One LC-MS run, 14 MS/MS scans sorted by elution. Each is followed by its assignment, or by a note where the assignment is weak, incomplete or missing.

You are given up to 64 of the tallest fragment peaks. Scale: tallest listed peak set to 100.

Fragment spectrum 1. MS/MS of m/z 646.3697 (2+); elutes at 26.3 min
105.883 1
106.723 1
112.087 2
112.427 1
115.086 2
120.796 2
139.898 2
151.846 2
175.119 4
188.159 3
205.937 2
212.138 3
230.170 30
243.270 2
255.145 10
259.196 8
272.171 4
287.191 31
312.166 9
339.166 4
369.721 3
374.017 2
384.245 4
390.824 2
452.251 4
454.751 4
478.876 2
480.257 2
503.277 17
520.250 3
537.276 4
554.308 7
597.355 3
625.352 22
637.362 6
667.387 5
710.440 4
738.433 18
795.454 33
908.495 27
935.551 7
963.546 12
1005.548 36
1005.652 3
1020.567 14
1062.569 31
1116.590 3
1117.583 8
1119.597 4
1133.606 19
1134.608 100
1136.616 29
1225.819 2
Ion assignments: none made
Possible peptides: not identified
Measured neutral mass: 1290.725 Da

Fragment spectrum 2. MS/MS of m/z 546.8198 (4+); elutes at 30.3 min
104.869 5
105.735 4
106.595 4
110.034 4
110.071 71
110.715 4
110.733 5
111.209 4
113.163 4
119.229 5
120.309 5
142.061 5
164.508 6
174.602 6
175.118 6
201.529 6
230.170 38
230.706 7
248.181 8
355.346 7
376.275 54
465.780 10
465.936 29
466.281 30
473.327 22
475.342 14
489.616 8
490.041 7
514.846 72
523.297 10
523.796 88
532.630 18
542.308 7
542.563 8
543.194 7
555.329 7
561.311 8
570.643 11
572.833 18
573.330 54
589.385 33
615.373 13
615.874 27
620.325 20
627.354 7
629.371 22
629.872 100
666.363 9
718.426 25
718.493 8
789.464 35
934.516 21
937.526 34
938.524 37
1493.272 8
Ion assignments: 376.275 = y1, 475.342 = y2, 589.385 = y3, 718.426 = y4, 789.464 = y5, 627.354 = y9^2, 466.281 = b4^2, 523.796 = b5^2, 573.330 = b6^2, 629.872 = b7^2, 465.936 = b8^3, 489.616 = b9^3, 532.630 = b10^3, 570.643 = b11^3, 542.563 = prec-17^4, 110.071 = Imm-H, 230.170 = whole tag
Possible peptides:
#1 [TMT6plex]-K[TMT6plex]TQN[Deamidated]DVLHAENVK[TMT6plex], 85%
#2 [TMT6plex]-K[TMT6plex]TQ[Deamidated]NDVLHAENVK[TMT6plex], 15%
The doubt is over which residue is modified.
Formula: C87[13C]12H165N22[15N]3O29
Share of listed intensity explained: 58%
Bond coverage: 9 of 12
Source protein: FERM domain-containing protein (RDX, A0ABI7XKC6)
Measured neutral mass: 2183.250 Da

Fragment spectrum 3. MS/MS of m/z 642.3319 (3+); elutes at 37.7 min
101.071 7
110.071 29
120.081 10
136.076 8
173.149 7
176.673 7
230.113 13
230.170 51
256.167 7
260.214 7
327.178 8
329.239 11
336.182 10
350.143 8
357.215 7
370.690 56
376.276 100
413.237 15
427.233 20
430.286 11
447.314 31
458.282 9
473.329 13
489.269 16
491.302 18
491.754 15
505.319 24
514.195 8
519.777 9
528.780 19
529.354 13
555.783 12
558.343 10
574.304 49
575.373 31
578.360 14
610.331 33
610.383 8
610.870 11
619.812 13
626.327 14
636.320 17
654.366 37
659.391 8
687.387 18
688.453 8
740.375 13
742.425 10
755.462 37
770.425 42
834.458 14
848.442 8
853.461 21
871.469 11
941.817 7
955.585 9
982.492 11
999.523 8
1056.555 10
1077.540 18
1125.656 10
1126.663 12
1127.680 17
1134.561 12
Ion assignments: 376.276 = y1, 491.302 = y2, 654.366 = y3, 848.442 = y5, 329.239 = b1, 458.282 = b2, 687.387 = b4, 834.458 = b5, 1077.540 = b7, 1134.561 = b8, 636.320 = b9^2, 430.286 = a2, 659.391 = a4, 101.071 = Imm-Q, 110.071 = Imm-H, 120.081 = Imm-F, 136.076 = Imm-Y, 230.170 = whole tag
Possible peptides:
#1 [TMT6plex]-VETQFQN[Deamidated]GHYDK[TMT6plex], 95%
Formula: C80[13C]8H131N19[15N]2O27
Share of listed intensity explained: 34%
Bond coverage: 9 of 11
Source protein: Acetyl-CoA carboxylase 1 (ACACA, A0ABI8ACI9)
Measured neutral mass: 1923.974 Da

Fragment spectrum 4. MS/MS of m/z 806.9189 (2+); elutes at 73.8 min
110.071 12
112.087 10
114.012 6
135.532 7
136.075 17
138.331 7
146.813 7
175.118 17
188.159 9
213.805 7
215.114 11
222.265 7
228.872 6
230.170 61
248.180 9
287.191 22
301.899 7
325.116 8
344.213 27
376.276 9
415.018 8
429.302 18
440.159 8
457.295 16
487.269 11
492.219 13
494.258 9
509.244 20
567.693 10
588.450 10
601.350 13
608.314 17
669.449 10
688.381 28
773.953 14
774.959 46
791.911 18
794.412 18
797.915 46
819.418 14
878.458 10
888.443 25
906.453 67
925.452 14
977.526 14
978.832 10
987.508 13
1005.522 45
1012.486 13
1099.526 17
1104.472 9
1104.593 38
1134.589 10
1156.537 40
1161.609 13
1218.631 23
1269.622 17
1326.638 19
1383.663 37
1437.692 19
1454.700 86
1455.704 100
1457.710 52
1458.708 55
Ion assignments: 175.118 = y1, 509.244 = y5, 608.314 = y6, 794.412 = y8, 925.452 = y9, 1012.486 = y10, 1099.526 = y11, 1156.537 = y12, 1269.622 = y13, 1326.638 = y14, 287.191 = b1, 344.213 = b2, 457.295 = b3, 601.350 = b5, 688.381 = b6, 819.418 = b7, 906.453 = b8, 1005.522 = b9, 1104.593 = b10, 1161.609 = b11, 1218.631 = b12, 215.114 = y2-17, 492.219 = y5-17, 888.443 = b8-18, 987.508 = b9-18, 429.302 = a3, 878.458 = a8, 977.526 = a9, 797.915 = prec-18^2, 112.087 = Imm-R-17, 136.075 = Imm-Y, 230.170 = whole tag
Possible peptides:
#1 [TMT6plex]-GGLGSSMSVVGGYGR, 99%
Formula: C65[13C]4H114N19[15N]O22S
Share of listed intensity explained: 54%
Bond coverage: 13 of 14
Source protein: Keratin, type II cytoskeletal 8 (KRT8, A0ABI8AMH6)
Measured neutral mass: 1611.823 Da

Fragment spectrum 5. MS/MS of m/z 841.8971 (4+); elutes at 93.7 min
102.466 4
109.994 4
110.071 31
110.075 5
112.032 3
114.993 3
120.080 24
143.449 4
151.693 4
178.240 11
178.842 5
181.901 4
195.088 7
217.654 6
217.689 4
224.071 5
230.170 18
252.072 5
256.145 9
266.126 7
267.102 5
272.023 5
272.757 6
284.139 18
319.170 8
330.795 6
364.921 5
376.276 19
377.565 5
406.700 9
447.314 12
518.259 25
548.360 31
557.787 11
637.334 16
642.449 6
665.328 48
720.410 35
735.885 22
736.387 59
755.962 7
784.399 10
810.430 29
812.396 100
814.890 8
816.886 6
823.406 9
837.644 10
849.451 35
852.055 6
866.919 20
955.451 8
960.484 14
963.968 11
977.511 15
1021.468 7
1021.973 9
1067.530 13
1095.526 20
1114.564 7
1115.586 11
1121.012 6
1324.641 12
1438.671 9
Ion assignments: 376.276 = y1, 447.314 = y2, 548.360 = y3, 720.410 = y5, 849.451 = y6, 977.511 = y7, 1114.564 = y8, 557.787 = y8^2, 823.406 = y14^2, 866.919 = y15^2, 963.968 = y17^2, 1021.468 = y18^2, 518.259 = b2, 665.328 = b3, 812.396 = b4, 1095.526 = b6, 1438.671 = b9, 960.484 = y7-17, 814.890 = y14-17^2, 955.451 = y17-17^2, 637.334 = a3, 784.399 = a4, 1067.530 = a6, 837.644 = prec-17^4, 195.088 = internal GH, 256.145 = internal PW-28, 266.126 = internal HQ, 284.139 = internal PW, 110.071 = Imm-H, 120.080 = Imm-F, 230.170 = whole tag, 1021.973 = y18^2 isotope
Possible peptides:
#1 [TMT6plex]-QC[Carbamidomethyl]FFPWVEN[Deamidated]GHSASSGQTHQEGDTAK[TMT6plex], 95%
Formula: C140[13C]8H216N38[15N]2O48S
Share of listed intensity explained: 69%
Bond coverage: 15 of 25
Source protein: Sushi domain-containing protein (LOC101085428, A0ABI7WAM4)
Measured neutral mass: 3363.559 Da

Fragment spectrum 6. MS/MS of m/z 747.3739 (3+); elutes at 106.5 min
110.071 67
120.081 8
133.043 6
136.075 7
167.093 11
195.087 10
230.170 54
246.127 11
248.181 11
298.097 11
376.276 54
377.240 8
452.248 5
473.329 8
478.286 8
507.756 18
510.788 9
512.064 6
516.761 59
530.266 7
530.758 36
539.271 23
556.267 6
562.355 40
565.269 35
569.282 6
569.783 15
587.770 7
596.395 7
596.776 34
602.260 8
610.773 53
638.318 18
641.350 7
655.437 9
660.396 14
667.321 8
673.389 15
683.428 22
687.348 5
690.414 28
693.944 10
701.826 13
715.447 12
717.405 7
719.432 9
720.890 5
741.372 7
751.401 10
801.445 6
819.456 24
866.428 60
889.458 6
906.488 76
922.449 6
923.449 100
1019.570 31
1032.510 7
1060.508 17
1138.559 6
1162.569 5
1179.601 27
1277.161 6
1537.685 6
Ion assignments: 376.276 = y1, 562.355 = y2, 690.414 = y3, 819.456 = y4, 906.488 = y5, 1019.570 = y6, 1179.601 = y7, 687.348 = y9^2, 377.240 = b1, 478.286 = b2, 638.318 = b3, 751.401 = b4, 866.428 = b5, 923.449 = b6, 1060.508 = b7, 530.758 = b7^2, 610.773 = b8^2, 667.321 = b9^2, 673.389 = y3-17, 801.445 = y4-18, 889.458 = y5-17, 1162.569 = y7-17, 602.260 = b8-17^2, 701.826 = b10-18^2, 1032.510 = a7, 167.093 = internal GH-28, 195.087 = internal GH, 298.097 = internal HC[Carbamidomethyl], 110.071 = Imm-H, 120.081 = Imm-F, 133.043 = Imm-C(cam), 230.170 = whole tag
Possible peptides:
#1 [TMT6plex]-FTC[Carbamidomethyl]LN[Deamidated]GHC[Carbamidomethyl]ISEQWK[TMT6plex] isolated at M+1, 90%
Formula: C93[13C]8H153N23[15N]2O28S2
Share of listed intensity explained: 68%
Bond coverage: 13 of 13
Source protein: EGF-like domain-containing protein (LRP2, A0ABI8A380)
Measured neutral mass: 2239.100 Da (M+1 peak)

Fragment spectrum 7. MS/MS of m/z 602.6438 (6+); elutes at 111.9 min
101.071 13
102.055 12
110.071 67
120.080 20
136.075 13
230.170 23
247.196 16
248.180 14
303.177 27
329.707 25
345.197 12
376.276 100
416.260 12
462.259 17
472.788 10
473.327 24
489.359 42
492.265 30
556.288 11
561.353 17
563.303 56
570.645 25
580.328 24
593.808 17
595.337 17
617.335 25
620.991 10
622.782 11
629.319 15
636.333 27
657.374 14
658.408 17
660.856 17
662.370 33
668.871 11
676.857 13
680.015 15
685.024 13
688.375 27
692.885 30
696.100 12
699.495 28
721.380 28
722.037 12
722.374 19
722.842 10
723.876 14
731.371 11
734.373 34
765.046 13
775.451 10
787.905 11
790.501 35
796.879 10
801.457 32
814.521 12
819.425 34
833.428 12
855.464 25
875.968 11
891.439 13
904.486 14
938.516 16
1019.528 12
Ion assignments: 303.177 = y2, 416.260 = y3, 617.335 = y5, 688.375 = y6, 801.457 = y7, 938.516 = y8, 723.876 = y12^2, 787.905 = y13^2, 345.197 = b1, 492.265 = b2, 563.303 = b3, 662.370 = b4, 775.451 = b5, 1019.528 = b7, 629.319 = b9^2, 721.380 = b11^2, 833.428 = b13^2, 636.333 = b15^3, 722.037 = b17^3, 765.046 = b18^3, 891.439 = b21^3, 593.808 = y10-18^2, 676.857 = b10-18^2, 101.071 = Imm-Q, 102.055 = Imm-E, 110.071 = Imm-H, 120.080 = Imm-F, 230.170 = whole tag, 722.374 = b17^3 isotope
Possible peptides:
#1 [TMT6plex]-DFAVLEDHTLAHSLQEQEIEHHLASNIQR isolated at M+1, 99%
Formula: C154[13C]4H246N45[15N]O51
Share of listed intensity explained: 46%
Bond coverage: 19 of 28
Source protein: Coiled-coil domain-containing protein (CCDC50, A0ABI7YYP6)
Measured neutral mass: 3609.819 Da (M+1 peak)

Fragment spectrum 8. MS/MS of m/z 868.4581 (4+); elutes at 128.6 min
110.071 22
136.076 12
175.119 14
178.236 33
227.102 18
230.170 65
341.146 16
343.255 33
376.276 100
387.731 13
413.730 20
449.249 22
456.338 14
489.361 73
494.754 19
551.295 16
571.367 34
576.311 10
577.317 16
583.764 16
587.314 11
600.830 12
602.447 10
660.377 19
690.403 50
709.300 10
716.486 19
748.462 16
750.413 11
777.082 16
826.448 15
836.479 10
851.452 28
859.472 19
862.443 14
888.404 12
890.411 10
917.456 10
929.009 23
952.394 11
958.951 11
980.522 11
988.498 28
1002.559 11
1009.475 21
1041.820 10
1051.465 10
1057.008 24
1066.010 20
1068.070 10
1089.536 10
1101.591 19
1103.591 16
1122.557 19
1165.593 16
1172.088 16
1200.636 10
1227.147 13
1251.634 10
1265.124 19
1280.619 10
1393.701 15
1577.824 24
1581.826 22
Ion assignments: 376.276 = y1, 489.361 = y2, 602.447 = y3, 716.486 = y4, 583.764 = b10^2, 890.411 = b16^2, 958.951 = b17^2, 1009.475 = b18^2, 1066.010 = b19^2, 1122.557 = b20^2, 1172.088 = b21^2, 1265.124 = b23^2, 1057.008 = b19-18^2, 341.146 = internal PEN, 110.071 = Imm-H, 136.076 = Imm-Y, 230.170 = whole tag
Possible peptides:
#1 TAVIDHHNYDISDLGQHTLIVADPENLLK[TMT6plex], 90%
Formula: C151[13C]4H245N40[15N]O49
Share of listed intensity explained: 37%
Bond coverage: 12 of 28
Source protein: Dolichyl-diphosphooligosaccharide--protein glycosyltransferase 48 kDa subunit (DDOST, A0ABI7ZZP4)
Measured neutral mass: 3469.803 Da

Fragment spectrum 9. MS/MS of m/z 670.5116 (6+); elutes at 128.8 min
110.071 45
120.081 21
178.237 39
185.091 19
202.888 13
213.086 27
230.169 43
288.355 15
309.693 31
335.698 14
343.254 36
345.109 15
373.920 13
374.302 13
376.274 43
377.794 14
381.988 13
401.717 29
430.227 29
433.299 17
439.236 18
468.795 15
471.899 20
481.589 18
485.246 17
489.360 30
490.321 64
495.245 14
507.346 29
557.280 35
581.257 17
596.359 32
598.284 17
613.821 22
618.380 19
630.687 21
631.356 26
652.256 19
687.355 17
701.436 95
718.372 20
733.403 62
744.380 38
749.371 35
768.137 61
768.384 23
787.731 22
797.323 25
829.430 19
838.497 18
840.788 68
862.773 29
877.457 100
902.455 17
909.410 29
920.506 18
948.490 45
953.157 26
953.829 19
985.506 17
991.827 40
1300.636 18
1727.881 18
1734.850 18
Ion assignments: 376.274 = y1, 489.360 = y2, 701.436 = y4, 838.497 = y5, 557.280 = y7^2, 613.821 = y8^2, 687.355 = y9^2, 744.380 = y10^2, 829.430 = y12^2, 749.371 = y17^3, 862.773 = y20^3, 953.157 = y23^3, 343.254 = b1, 490.321 = b2, 618.380 = b3, 733.403 = b4, 877.457 = b6, 948.490 = b7, 1300.636 = b11-18, 920.506 = a7, 185.091 = internal PD-28, 213.086 = internal PD, 598.284 = internal PDGTLN, 110.071 = Imm-H, 120.081 = Imm-F, 230.169 = whole tag
Possible peptides:
#1 [TMT6plex]-LFQDSGAPDGTLNIIHGQHEAVNFIC[Carbamidomethyl]DHPDIK[TMT6plex] isolated at M+1, 98%
Formula: C172[13C]8H276N46[15N]2O54S
Share of listed intensity explained: 52%
Bond coverage: 18 of 31
Source protein: methylmalonate-semialdehyde dehydrogenase (CoA acylating) (ALDH6A1, A0ABI8AAA9)
Measured neutral mass: 4017.026 Da (M+1 peak)

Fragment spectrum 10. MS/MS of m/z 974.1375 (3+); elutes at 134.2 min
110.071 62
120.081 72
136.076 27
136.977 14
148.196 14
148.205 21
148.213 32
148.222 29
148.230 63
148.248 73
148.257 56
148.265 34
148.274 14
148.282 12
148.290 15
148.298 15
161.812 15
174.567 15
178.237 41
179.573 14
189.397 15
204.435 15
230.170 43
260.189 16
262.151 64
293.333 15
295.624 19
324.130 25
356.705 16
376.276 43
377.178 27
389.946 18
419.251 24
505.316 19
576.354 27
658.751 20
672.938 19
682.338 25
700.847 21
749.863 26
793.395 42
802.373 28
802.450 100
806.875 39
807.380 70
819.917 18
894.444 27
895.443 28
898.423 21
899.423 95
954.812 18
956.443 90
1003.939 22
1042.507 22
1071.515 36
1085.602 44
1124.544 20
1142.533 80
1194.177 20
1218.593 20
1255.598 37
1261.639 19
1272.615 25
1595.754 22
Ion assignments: 262.151 = y2, 377.178 = y3, 802.373 = y8, 899.423 = y9, 956.443 = y10, 1142.533 = y11, 1255.598 = y12, 1071.515 = b11, 1218.593 = b12, 1272.615 = b25^2, 110.071 = Imm-H, 120.081 = Imm-F, 136.076 = Imm-Y
Possible peptides:
#1 FSSHVGGTLGQFYQGVLWGPPAAADDSR, 90%
Formula: C132H190N36O40
Share of listed intensity explained: 32%
Bond coverage: 9 of 27
Source protein: Inter-alpha-trypsin inhibitor heavy chain 4 (ITIH4, A0ABI7XZM6)
Measured neutral mass: 2919.391 Da

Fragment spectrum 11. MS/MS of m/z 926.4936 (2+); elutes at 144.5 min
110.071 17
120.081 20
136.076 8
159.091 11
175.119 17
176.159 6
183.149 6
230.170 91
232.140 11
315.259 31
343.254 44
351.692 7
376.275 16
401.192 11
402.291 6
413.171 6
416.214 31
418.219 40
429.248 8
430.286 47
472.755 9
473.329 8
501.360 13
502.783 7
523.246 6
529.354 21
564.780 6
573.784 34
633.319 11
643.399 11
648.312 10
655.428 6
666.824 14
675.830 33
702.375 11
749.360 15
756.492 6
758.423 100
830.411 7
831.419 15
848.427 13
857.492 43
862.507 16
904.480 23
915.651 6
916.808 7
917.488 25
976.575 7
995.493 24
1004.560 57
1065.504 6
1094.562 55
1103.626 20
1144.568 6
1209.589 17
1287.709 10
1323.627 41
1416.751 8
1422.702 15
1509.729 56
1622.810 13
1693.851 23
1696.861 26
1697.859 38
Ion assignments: 175.119 = y1, 232.140 = y2, 418.219 = y3, 648.312 = y5, 749.360 = y6, 848.427 = y7, 995.493 = y8, 1094.562 = y9, 1209.589 = y10, 1323.627 = y11, 1422.702 = y12, 1509.729 = y13, 343.254 = b1, 430.286 = b2, 529.354 = b3, 643.399 = b4, 758.423 = b5, 857.492 = b6, 1004.560 = b7, 1103.626 = b8, 401.192 = y3-17, 830.411 = y7-18, 1287.709 = b10-18, 1416.751 = b11-18, 315.259 = a1, 402.291 = a2, 501.360 = a3, 917.488 = prec-18^2, 120.081 = Imm-F, 159.091 = Imm-W, 230.170 = whole tag
Possible peptides:
#1 [TMT6plex]-LSVNDVFVTTEWGR, 99%
Formula: C81[13C]4H131N20[15N]O25
Share of listed intensity explained: 67%
Bond coverage: 12 of 13
Source protein: Peroxiredoxin-5 (A0ABI7YRC6)
Measured neutral mass: 1850.973 Da

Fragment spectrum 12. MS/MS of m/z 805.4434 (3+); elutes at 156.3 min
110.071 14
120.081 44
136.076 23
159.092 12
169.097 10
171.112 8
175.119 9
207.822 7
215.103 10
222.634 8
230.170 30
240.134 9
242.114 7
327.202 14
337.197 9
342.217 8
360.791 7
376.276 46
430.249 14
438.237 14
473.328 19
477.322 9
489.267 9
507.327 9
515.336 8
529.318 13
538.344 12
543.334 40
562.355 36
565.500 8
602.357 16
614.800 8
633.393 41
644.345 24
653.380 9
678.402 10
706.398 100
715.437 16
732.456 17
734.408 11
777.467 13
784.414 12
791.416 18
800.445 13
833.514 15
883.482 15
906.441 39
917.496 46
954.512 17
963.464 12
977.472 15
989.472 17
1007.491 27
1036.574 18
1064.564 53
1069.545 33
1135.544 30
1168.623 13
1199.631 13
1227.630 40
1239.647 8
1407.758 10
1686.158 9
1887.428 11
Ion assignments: 376.276 = y1, 562.355 = y2, 633.393 = y3, 732.456 = y4, 833.514 = y5, 489.267 = b2, 602.357 = b3, 715.437 = b4, 917.496 = b6, 1064.564 = b7, 1227.630 = b8, 1036.574 = a7, 1199.631 = a8, 242.114 = internal PSG, 120.081 = Imm-F, 136.076 = Imm-Y, 159.092 = Imm-W, 230.170 = whole tag
Possible peptides:
#1 [TMT6plex]-VC[Carbamidomethyl]LISDFYPSGLTVAWK[TMT6plex], 99%
Formula: C108[13C]8H178N22[15N]2O29S
Share of listed intensity explained: 40%
Bond coverage: 11 of 16
Measured neutral mass: 2413.308 Da

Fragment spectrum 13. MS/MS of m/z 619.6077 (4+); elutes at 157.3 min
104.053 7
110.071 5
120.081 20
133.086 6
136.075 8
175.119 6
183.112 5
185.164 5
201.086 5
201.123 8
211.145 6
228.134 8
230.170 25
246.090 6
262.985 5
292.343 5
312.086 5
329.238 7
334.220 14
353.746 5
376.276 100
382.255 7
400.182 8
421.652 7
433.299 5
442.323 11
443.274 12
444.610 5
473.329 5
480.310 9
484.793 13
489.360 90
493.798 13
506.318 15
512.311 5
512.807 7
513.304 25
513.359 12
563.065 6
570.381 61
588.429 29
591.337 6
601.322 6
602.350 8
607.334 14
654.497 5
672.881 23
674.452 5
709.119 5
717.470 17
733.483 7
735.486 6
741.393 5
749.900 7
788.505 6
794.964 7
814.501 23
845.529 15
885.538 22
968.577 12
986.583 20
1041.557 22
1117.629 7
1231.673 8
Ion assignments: 376.276 = y1, 489.360 = y2, 588.429 = y3, 717.470 = y4, 788.505 = y5, 845.529 = y6, 329.238 = b1, 442.323 = b2, 513.359 = b3, 570.381 = b4, 814.501 = b6, 885.538 = b7, 986.583 = b8, 1117.629 = b9, 1231.673 = b10, 968.577 = b8-18, 201.086 = internal AE, 228.134 = internal NL, 246.090 = internal MN, 400.182 = internal NLGD, 104.053 = Imm-M, 120.081 = Imm-F, 230.170 = whole tag
Possible peptides:
#1 [TMT6plex]-VLAGPFATMNLGDLGAEVIK[TMT6plex] isolated at M+1, 99%
Formula: C107[13C]8H190N24[15N]2O31S
Share of listed intensity explained: 60%
Bond coverage: 15 of 19
Source protein: Succinyl-CoA:glutarate-CoA transferase (SUGCT, A0ABI7XEL0)
Measured neutral mass: 2474.402 Da (M+1 peak)

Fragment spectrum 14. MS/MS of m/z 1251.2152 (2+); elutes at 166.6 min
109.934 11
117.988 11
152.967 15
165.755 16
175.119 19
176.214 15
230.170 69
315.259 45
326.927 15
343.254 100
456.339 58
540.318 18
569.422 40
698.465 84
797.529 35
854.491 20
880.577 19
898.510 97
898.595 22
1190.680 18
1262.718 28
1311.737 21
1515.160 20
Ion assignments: 175.119 = y1, 898.510 = y9, 343.254 = b1, 456.339 = b2, 569.422 = b3, 698.465 = b4, 797.529 = b5, 1190.680 = b8, 540.318 = y5-17, 880.577 = b6-18, 315.259 = a1, 230.170 = whole tag
Possible peptides:
#1 [TMT6plex]-LLLEVTYEAILDGGINPATLR isolated at M+1, 90%
Formula: C111[13C]4H191N26[15N]O34
Share of listed intensity explained: 76%
Bond coverage: 8 of 20
Source protein: Fatty acid synthase (FASN, A0ABI7YDG3)
Measured neutral mass: 2500.416 Da (M+1 peak)

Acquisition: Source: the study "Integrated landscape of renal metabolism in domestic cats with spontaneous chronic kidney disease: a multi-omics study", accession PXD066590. The sample originates from Felis catus. The sample: material: kidney medulla. Digest: trypsin. Spectra from Orbitrap Fusion Lumos.